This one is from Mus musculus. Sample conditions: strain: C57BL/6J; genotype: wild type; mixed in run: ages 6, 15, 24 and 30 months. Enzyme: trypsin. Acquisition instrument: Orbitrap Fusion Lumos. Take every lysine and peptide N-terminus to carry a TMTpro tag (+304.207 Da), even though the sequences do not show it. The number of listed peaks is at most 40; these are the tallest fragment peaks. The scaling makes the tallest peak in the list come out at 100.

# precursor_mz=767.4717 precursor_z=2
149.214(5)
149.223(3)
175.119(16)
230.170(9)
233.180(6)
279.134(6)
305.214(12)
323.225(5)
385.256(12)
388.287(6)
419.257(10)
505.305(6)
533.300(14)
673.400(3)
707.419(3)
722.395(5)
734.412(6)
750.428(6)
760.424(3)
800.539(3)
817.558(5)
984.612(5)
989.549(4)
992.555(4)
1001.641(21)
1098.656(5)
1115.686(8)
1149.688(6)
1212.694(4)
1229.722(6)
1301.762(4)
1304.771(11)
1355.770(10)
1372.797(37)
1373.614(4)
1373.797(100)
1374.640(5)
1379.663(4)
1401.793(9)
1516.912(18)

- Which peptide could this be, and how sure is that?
  NNPSKPLR (99%)

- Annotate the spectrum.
  y1	175.119
y3	385.256
y4	817.558
y6	1001.641
y7	1115.686
b1	419.257
b2	533.300
b5	1149.688
y4-NH3	800.539
y6-NH3	984.612
y7-NH3	1098.656
b6-NH3	1229.722
a2	505.305
tag ion	305.214